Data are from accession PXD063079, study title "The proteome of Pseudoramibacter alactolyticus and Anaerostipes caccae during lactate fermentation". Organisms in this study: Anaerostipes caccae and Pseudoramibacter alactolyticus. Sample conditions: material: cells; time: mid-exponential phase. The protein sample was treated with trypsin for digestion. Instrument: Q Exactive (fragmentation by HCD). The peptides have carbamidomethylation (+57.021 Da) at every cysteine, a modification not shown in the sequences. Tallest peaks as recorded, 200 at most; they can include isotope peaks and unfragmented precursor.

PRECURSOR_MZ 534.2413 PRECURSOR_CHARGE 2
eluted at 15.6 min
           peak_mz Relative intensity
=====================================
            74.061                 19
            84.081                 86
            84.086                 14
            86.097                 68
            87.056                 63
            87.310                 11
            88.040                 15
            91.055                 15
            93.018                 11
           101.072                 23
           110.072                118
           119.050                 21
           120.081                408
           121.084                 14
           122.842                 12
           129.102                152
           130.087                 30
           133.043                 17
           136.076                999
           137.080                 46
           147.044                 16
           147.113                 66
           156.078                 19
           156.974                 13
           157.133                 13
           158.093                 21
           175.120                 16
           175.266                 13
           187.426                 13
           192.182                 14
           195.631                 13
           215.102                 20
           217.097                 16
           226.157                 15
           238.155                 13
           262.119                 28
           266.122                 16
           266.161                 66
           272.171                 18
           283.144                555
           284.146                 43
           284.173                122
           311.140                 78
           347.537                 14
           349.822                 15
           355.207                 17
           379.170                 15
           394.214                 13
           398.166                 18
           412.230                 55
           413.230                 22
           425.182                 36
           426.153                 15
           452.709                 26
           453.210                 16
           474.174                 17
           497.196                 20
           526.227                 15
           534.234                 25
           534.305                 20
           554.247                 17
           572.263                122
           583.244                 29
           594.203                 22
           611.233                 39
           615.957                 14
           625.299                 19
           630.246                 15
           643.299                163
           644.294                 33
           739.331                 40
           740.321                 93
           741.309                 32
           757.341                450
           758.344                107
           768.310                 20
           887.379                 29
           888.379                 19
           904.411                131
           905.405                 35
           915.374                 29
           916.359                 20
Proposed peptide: YFNACGAHK
Confidence: 99%
Modified residues: only the fixed ones | Theoretical neutral mass: 1066.4654 Da | From protein: UDP-glucose 4-epimerase (galE, B0MBH8)
Ion assignments:
136.076: imm. Y
283.144: a2
757.341: y7
120.081: imm. F
643.299: y6
129.102: y1-H2O
904.411: y8
284.173: y2
572.263: y5
110.072: imm. H
758.344: y7 iso1
740.321: y7-NH3
84.081: imm. K-NH3
311.140: b2
147.113: y1
266.161: y2-H2O
87.056: imm. N
412.230: y4
137.080: imm. Y iso1
284.146: a2 iso1
425.182: b3
130.087: y1-NH3
887.379: y8-NH3
262.119: int. FN
452.709: y8++
413.230: y4 iso1
888.379: y8-NH3 iso1
133.043: imm. C(cam)
355.207: y3
453.210: y8++ iso1
426.153: int. CGAH
379.170: y7++
121.084: imm. F iso1